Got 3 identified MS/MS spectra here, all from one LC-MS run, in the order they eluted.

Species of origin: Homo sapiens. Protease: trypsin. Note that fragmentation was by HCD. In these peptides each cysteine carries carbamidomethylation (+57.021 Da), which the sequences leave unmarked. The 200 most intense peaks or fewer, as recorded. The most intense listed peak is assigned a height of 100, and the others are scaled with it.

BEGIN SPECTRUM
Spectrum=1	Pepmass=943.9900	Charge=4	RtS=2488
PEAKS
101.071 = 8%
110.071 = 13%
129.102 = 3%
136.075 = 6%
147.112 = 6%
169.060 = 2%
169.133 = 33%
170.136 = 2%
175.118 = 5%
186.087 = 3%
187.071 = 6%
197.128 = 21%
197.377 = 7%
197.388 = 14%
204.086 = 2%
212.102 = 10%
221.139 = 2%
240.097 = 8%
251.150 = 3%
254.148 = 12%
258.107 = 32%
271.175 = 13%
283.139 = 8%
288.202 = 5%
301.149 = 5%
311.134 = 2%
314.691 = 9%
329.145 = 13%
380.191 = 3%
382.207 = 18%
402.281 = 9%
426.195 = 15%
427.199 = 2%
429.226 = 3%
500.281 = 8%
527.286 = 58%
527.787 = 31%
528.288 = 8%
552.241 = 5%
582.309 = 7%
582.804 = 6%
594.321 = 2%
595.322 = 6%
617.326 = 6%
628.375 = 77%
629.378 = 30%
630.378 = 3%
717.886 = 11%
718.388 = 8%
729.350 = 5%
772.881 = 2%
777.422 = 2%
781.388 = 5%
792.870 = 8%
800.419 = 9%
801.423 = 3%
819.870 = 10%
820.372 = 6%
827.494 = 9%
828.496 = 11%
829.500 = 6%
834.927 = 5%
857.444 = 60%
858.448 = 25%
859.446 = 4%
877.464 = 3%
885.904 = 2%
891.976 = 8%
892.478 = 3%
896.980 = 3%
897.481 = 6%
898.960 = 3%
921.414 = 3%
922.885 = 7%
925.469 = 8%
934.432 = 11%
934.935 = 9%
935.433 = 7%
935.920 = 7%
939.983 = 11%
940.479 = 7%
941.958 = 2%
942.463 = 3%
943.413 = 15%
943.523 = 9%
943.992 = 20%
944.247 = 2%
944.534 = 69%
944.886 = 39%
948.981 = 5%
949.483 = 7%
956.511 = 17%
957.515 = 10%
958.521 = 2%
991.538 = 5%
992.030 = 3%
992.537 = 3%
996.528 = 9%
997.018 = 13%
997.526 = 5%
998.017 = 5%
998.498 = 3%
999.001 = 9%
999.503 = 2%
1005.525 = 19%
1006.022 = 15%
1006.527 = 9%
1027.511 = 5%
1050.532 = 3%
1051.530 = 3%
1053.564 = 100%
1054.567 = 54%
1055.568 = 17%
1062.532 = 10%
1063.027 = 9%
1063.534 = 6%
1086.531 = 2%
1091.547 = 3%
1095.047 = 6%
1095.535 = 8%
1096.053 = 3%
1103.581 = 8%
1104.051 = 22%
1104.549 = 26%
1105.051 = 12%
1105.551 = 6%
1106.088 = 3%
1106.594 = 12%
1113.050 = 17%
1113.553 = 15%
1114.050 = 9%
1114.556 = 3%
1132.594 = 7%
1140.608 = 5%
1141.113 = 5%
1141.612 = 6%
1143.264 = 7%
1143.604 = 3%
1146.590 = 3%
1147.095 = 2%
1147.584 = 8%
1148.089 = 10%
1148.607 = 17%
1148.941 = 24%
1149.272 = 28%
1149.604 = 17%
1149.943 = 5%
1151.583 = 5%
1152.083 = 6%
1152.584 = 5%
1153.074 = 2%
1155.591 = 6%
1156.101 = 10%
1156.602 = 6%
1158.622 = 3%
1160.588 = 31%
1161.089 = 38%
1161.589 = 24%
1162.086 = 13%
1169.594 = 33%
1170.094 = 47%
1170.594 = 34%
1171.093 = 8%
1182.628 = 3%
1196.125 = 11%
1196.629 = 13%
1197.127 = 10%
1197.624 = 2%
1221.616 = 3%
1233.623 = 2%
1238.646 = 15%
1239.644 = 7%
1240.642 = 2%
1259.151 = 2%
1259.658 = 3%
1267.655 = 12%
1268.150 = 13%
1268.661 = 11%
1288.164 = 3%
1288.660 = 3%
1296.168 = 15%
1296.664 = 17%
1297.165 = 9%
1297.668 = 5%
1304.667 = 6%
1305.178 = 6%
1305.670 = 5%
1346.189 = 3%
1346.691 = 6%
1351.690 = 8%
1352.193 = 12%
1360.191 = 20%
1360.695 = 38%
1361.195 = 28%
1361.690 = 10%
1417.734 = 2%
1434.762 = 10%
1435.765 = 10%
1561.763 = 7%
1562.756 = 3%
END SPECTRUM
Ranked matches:
1. EGAAPGAARPTAPNAQTPSHLGATLPVGQPVGGDPEVRK via the M+1 peak [highly likely, 90%]
Modifications: none | Backbone bonds with an ion: 22 of 38 | From protein: SHC-transforming protein 1 (SHC1, P29353) | Precursor neutral mass: 3771.931 Da (M+1 peak) | Stretches of unproven order: E1-G2, G6-R9, P10-A12, N14-T17, P18-H20, G22-A23, P26-V27, G33-D34, P35-E36, V37-R38
Fragment matches: immonium Q (101.071), immonium H (110.071), y1-H2O (129.102), y1 (147.112), b2-H2O (169.060), internal-PV-CO (169.133), internal-PV-CO isotope (170.136), internal-NA (186.087), b2 (187.071), internal-PV (197.128), internal-PN (212.102), b3-H2O (240.097), internal-HL (251.150), internal-PVG (254.148), b3 (258.107), internal-APN (283.139), a4 (301.149), b4-H2O (311.134), y5++ (314.691), b4 (329.145), internal-PVGQ (382.207), y3 (402.281), b5 (426.195), b5 isotope (427.199), y8++ (429.226), y10++ (527.286), y10++ isotope (527.787), y10++ 2nd isotope (528.288), y11-H2O++ (582.309), y5 (628.375), y5 isotope (629.378), y5 2nd isotope (630.378), y14++ (717.886), y14++ isotope (718.388), b17-NH3++ (772.881), b9 (781.388), y7 (800.419), y7 isotope (801.423), y8 (857.444), y8 isotope (858.448), y8 2nd isotope (859.446), b20++ (941.958), b20++ isotope (942.463), y9 (956.511), y9 isotope (957.515), y9 2nd isotope (958.521), b21++ (998.498), b21++ isotope (999.001), b21++ 2nd isotope (999.503), b12 (1050.532), b12 isotope (1051.530), y10 (1053.564), y10 isotope (1054.567), y10 2nd isotope (1055.568), b23++ (1062.532), b23++ isotope (1063.027), b23++ 2nd isotope (1063.534), b24-H2O++ (1104.051), b24-H2O++ isotope (1104.549), b24-H2O++ 2nd isotope (1105.051), b24-H2O++ 3rd isotope (1105.551), y22++ (1106.088), y22++ isotope (1106.594), b24++ (1113.050), b24++ isotope (1113.553), b24++ 2nd isotope (1114.050), b24++ 3rd isotope (1114.556), b13 (1147.584), y35+++ (1148.607), y35+++ isotope (1148.941), y35+++ 2nd isotope (1149.272), y35+++ 3rd isotope (1149.604), b25-H2O++ (1160.588), b25-H2O++ isotope (1161.089), b25-H2O++ 2nd isotope (1161.589), b25-H2O++ 3rd isotope (1162.086), b25++ (1169.594), b25++ isotope (1170.094), b25++ 2nd isotope (1170.594), b25++ 3rd isotope (1171.093), y12-NH3 (1221.616), y12 (1238.646), y12 isotope (1239.644), y12 2nd isotope (1240.642), b27-NH3++ (1259.151), b27-NH3++ isotope (1259.658), b27++ (1267.655), b27++ isotope (1268.150), b27++ 2nd isotope (1268.661), b28++ (1296.168), b28++ isotope (1296.664), b28++ 2nd isotope (1297.165), b28++ 3rd isotope (1297.668), y26-NH3++ (1304.667), y26-NH3++ isotope (1305.178), y26-NH3++ 2nd isotope (1305.670), b29-NH3++ (1351.690), b29-NH3++ isotope (1352.193), b29++ (1360.191), b29++ isotope (1360.695), b29++ 2nd isotope (1361.195), b29++ 3rd isotope (1361.690), y14-NH3 (1417.734), y14 (1434.762), y14 isotope (1435.765), b17 (1561.763), b17 isotope (1562.756)

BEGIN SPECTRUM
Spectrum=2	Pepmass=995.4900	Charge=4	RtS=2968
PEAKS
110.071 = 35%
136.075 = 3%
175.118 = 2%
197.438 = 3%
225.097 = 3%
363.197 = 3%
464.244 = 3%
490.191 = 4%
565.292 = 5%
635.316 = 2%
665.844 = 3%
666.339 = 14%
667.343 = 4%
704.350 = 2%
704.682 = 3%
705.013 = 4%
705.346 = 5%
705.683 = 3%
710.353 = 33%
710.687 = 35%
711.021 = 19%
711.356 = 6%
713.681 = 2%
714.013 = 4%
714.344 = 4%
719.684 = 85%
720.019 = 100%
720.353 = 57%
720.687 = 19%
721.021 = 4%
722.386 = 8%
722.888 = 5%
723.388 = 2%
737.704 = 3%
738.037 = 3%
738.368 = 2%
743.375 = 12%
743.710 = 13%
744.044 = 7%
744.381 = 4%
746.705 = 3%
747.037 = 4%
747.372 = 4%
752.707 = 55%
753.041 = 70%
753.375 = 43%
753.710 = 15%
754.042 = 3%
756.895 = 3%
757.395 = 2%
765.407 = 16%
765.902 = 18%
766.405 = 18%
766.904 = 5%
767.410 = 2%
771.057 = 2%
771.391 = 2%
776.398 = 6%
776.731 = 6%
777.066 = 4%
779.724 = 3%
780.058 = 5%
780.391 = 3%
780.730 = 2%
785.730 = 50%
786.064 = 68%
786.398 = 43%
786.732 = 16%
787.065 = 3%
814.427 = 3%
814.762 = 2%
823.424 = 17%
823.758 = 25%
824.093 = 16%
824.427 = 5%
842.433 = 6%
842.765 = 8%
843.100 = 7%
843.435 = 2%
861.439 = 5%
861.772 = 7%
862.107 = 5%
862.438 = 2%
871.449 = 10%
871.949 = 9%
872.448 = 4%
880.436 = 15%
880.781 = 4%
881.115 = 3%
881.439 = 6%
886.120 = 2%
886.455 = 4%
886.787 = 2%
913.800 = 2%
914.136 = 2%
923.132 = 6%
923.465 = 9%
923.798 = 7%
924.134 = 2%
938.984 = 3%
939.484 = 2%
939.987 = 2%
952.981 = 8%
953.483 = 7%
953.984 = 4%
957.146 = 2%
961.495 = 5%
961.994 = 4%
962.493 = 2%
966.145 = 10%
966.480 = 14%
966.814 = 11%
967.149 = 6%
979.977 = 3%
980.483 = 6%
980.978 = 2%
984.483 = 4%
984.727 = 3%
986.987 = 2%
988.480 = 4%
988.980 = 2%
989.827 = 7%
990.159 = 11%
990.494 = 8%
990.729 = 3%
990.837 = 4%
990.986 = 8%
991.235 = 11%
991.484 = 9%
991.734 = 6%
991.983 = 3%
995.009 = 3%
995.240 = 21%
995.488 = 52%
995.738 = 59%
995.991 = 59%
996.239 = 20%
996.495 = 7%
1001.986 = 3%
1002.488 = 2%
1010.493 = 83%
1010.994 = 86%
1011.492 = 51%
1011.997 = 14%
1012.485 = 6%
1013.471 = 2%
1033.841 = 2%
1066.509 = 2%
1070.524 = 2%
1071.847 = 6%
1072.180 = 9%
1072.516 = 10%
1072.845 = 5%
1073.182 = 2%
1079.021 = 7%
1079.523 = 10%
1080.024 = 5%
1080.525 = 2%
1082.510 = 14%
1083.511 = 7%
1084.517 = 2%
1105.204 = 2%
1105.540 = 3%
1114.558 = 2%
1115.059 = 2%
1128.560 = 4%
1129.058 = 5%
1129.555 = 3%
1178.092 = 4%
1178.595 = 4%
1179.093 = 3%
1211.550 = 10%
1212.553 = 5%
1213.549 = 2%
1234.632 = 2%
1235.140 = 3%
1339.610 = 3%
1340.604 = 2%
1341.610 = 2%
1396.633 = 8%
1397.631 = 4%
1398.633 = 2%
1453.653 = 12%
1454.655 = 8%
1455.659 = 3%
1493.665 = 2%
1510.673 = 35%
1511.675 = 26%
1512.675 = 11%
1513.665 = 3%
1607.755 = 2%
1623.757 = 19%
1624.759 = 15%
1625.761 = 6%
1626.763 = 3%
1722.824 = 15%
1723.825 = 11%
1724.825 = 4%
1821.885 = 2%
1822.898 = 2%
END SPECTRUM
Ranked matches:
1. TFRTERPVNSAALSPNYDHVVLGGGQEAMDVTTTSTR via the M+1 peak [highly likely, 90%]
Modifications: none | Backbone bonds with an ion: 25 of 36 | From protein: Eukaryotic translation initiation factor 3 subunit I (EIF3I, Q13347) | Precursor neutral mass: 3977.931 Da (M+1 peak) | Stretches of unproven order: T1-E5, R6-A12, S35-T36
Fragment matches: immonium H (110.071), immonium Y (136.075), y1 (175.118), y3 (363.197), y4 (464.244), internal-PNYD (490.191), y5 (565.292), b5 (635.316), b12++ (665.844), y6 (666.339), y6 isotope (667.343), b19+++ (719.684), b19+++ isotope (720.019), b19+++ 2nd isotope (720.353), b19+++ 3rd isotope (720.687), b13++ (722.386), b13++ isotope (722.888), b13++ 2nd isotope (723.388), b20+++ (752.707), b20+++ isotope (753.041), b20+++ 2nd isotope (753.375), b20+++ 3rd isotope (753.710), b14-H2O++ (756.895), b14-H2O++ isotope (757.395), y7 (765.407), b14++ (765.902), b14++ isotope (766.405), b14++ 2nd isotope (766.904), b14++ 3rd isotope (767.410), b21+++ (785.730), b21+++ isotope (786.064), b21+++ 2nd isotope (786.398), b21+++ 3rd isotope (786.732), b15++ (814.427), b22+++ (823.424), b22+++ isotope (823.758), b22+++ 2nd isotope (824.093), b22+++ 3rd isotope (824.427), b23+++ (842.433), b23+++ isotope (842.765), b23+++ 2nd isotope (843.100), b23+++ 3rd isotope (843.435), b24+++ (861.439), b24+++ isotope (861.772), b24+++ 2nd isotope (862.107), b24+++ 3rd isotope (862.438), b16++ (871.449), b16++ isotope (871.949), b16++ 2nd isotope (872.448), y8 (880.436), y8 isotope (881.439), b26+++ (923.132), b26+++ isotope (923.465), b26+++ 2nd isotope (923.798), b26+++ 3rd isotope (924.134), b17++ (952.981), b17++ isotope (953.483), b17++ 2nd isotope (953.984), b27+++ (966.145), b27+++ isotope (966.480), b27+++ 2nd isotope (966.814), b27+++ 3rd isotope (967.149), y19++ (979.977), y19++ isotope (980.483), y19++ 2nd isotope (980.978), b28+++ (989.827), b28+++ isotope (990.159), b28+++ 2nd isotope (990.494), prec-H2O++++ (990.729), b28+++ 3rd isotope (990.837), prec-H2O++++ isotope (990.986), prec-H2O++++ 2nd isotope (991.235), prec-H2O++++ 3rd isotope (991.484), prec++++ (995.240), prec++++ isotope (995.488), prec++++ 2nd isotope (995.738), prec++++ 3rd isotope (995.991), b18-NH3++ (1001.986), b18-NH3++ isotope (1002.488), b18++ (1010.493), b18++ isotope (1010.994), b18++ 2nd isotope (1011.492), b18++ 3rd isotope (1011.997), b30+++ (1071.847), b30+++ isotope (1072.180), b30+++ 2nd isotope (1072.516), b30+++ 3rd isotope (1072.845), b19++ (1079.021), b19++ isotope (1079.523), b19++ 2nd isotope (1080.024), b19++ 3rd isotope (1080.525), y10 (1082.510), y10 isotope (1083.511), y10 2nd isotope (1084.517), b20++ (1128.560), b20++ isotope (1129.058), b20++ 2nd isotope (1129.555), b21++ (1178.092), b21++ isotope (1178.595), b21++ 2nd isotope (1179.093), y11 (1211.550), y11 isotope (1212.553), y11 2nd isotope (1213.549), b22++ (1234.632), b22++ isotope (1235.140), y12 (1339.610), y12 isotope (1340.604), y12 2nd isotope (1341.610), y13 (1396.633), y13 isotope (1397.631), y13 2nd isotope (1398.633), y14 (1453.653), y14 isotope (1454.655), y14 2nd isotope (1455.659), y15 (1510.673), y15 isotope (1511.675), y15 2nd isotope (1512.675), y16 (1623.757), y16 isotope (1624.759), y16 2nd isotope (1625.761), y16 3rd isotope (1626.763), y17 (1722.824), y17 isotope (1723.825), y17 2nd isotope (1724.825), y18 (1821.885), y18 isotope (1822.898)

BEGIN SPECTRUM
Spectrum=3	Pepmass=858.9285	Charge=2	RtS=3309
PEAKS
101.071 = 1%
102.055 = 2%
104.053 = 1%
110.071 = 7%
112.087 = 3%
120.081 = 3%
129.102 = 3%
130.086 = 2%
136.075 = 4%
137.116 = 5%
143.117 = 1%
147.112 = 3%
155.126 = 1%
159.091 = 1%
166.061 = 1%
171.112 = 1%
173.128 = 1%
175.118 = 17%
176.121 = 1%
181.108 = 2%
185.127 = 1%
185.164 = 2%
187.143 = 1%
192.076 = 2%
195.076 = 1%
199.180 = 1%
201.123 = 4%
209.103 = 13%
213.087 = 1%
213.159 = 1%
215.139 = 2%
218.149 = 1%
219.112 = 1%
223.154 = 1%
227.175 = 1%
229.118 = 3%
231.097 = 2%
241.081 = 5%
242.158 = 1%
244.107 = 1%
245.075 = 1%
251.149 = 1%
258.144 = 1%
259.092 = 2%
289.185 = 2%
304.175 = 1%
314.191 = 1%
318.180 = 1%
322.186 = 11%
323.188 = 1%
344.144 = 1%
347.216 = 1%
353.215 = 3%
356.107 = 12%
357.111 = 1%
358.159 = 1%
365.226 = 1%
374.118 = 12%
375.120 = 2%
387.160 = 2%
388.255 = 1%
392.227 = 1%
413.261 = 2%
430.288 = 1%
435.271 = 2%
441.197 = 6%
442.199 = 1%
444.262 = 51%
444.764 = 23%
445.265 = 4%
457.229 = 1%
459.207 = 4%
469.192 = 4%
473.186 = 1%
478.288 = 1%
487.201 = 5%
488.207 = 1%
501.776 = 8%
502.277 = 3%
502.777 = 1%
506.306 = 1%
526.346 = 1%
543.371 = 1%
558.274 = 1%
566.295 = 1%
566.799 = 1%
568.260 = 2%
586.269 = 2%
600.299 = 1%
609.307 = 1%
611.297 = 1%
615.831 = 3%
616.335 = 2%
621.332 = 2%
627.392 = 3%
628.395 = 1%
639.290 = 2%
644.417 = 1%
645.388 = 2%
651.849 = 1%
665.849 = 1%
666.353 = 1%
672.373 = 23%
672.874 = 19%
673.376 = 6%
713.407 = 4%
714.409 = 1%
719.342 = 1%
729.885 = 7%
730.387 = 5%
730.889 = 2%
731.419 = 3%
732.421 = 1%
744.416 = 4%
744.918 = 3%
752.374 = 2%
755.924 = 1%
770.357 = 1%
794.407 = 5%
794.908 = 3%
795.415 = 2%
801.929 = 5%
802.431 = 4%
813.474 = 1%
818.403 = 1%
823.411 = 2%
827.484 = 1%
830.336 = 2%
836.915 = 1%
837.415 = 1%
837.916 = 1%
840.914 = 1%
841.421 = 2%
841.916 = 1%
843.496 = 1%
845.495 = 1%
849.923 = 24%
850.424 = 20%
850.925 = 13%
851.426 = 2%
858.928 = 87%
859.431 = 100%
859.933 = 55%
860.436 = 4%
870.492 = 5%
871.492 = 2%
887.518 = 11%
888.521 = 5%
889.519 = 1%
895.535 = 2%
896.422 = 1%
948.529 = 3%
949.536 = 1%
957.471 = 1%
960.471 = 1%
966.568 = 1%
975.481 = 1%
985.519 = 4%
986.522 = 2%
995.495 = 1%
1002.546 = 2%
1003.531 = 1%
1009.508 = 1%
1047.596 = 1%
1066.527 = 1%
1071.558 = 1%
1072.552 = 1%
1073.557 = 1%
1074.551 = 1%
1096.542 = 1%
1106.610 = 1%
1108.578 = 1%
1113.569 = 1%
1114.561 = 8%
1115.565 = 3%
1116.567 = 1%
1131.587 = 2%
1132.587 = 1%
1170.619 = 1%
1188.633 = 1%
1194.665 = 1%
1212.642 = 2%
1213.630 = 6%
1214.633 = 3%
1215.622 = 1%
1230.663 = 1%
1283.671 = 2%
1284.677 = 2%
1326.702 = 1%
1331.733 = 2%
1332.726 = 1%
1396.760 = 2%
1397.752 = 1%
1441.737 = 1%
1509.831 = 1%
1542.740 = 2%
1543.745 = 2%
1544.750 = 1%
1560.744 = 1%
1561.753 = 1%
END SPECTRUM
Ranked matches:
1. EEDIVEDGWTIVRR [almost certain, 99%]
Modifications: none | Backbone bonds with an ion: 11 of 13 | From protein: Pre-rRNA-processing protein TSR2 homolog (TSR2, Q969E8) | Precursor neutral mass: 1715.842 Da | Stretches of unproven order: G8-W9, V12-R13
Fragment matches: a1 (102.055), immonium R-NH3 (112.087), immonium W (159.091), y1 (175.118), y1 isotope (176.121), internal-IV-CO (185.164), internal-TI-CO (187.143), internal-DI-CO (201.123), internal-IV (213.159), internal-TI (215.139), internal-DI (229.118), a2 (231.097), b2-H2O (241.081), internal-GW (244.107), internal-ED (245.075), b2 (259.092), y2-NH3 (314.191), internal-VED (344.144), b3-H2O (356.107), b3-H2O isotope (357.111), internal-EDI (358.159), b3 (374.118), b3 isotope (375.120), y3-NH3 (413.261), y3 (430.288), y7++ (444.262), y7++ isotope (444.764), y7++ 2nd isotope (445.265), internal-EDIV (457.229), a4 (459.207), b4-H2O (469.192), b4 (487.201), b4 isotope (488.207), y8++ (501.776), y8++ isotope (502.277), y8++ 2nd isotope (502.777), y4-NH3 (526.346), y4 (543.371), a5 (558.274), y9++ (566.295), y9++ isotope (566.799), b5-H2O (568.260), b5 (586.269), y10++ (615.831), y10++ isotope (616.335), y5-NH3 (627.392), y5-NH3 isotope (628.395), y5 (644.417), y11++ (672.373), y11++ isotope (672.874), y11++ 2nd isotope (673.376), y12++ (729.885), y12++ isotope (730.387), y12++ 2nd isotope (730.889), y13++ (794.407), y13++ isotope (794.908), y13++ 2nd isotope (795.415), y6-NH3 (813.474), b7 (830.336), prec-H2O++ (849.923), prec-H2O++ isotope (850.424), prec-H2O++ 2nd isotope (850.925), prec-H2O++ 3rd isotope (851.426), prec++ (858.928), prec++ isotope (859.431), prec++ 2nd isotope (859.933), prec++ 3rd isotope (860.436), y7-NH3 (870.492), y7-NH3 isotope (871.492), y7 (887.518), y7 isotope (888.521), y7 2nd isotope (889.519), y8-NH3 (985.519), y8-NH3 isotope (986.522), y8 (1002.546), y9-H2O (1113.569), y9-NH3 (1114.561), y9-NH3 isotope (1115.565), y9-NH3 2nd isotope (1116.567), y9 (1131.587), y9 isotope (1132.587), y10-H2O (1212.642), y10-NH3 (1213.630), y10-NH3 isotope (1214.633), y10 (1230.663), y11-NH3 (1326.702), y12-NH3 (1441.737), b13 (1542.740), b13 isotope (1543.745), b13 2nd isotope (1544.750)